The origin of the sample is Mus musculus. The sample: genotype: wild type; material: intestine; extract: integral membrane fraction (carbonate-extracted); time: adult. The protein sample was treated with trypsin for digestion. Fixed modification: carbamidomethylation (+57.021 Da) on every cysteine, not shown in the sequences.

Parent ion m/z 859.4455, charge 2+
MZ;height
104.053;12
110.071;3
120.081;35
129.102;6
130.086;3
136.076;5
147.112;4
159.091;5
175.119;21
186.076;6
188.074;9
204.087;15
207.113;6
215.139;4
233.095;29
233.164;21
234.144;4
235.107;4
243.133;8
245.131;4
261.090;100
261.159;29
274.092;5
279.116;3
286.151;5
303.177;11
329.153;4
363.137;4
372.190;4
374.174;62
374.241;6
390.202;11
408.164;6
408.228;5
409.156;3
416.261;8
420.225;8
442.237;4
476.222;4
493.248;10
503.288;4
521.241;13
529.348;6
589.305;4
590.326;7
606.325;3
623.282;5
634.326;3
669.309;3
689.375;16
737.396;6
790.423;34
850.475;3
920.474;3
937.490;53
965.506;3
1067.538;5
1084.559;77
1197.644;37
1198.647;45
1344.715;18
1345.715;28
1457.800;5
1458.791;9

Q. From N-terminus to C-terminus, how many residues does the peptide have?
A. Length: 13 residues.

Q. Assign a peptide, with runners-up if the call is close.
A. MELFLFFTCLLQR [99%]

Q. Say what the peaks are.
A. M immonium = 104.053; F immonium = 120.081; y1+ = 175.119; EL-CO internal = 215.139; a2+ = 233.095; LF-CO internal = 233.164; EL internal = 243.133; b2+ = 261.090; LF internal = 261.159; y2-NH3+ = 286.151; y2+ = 303.177; ELF-H2O internal = 372.190; b3+ = 374.174; LFL internal = 374.241; ELF internal = 390.202; FLF internal = 408.228; FTC internal = 409.156; y3+ = 416.261; a4+ = 493.248; ELFL internal = 503.288; b4+ = 521.241; y4+ = 529.348; b5+ = 634.326; y5+ = 689.375; y6+ = 790.423; y7+ = 937.490; y8-NH3+ = 1067.538; y8+ = 1084.559; y9+ = 1197.644; y9+ isotope = 1198.647; y10+ = 1344.715; y10+ isotope = 1345.715; y11+ = 1457.800

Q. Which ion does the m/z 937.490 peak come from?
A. The peak at m/z 937.490 is assigned to y7+, which represents the last 7 residues (FTCLLQR), charge 1+.

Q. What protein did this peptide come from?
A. Cytochrome P450 2D11 (Cyp2d11, P24457), residues 454 to 466 (other genes whose proteins hold it: 6).

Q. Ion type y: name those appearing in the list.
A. y1, y2, y3, y4, y5, y6, y7, y8, y9, y10 and y11.

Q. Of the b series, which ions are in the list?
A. b2, b3, b4 and b5.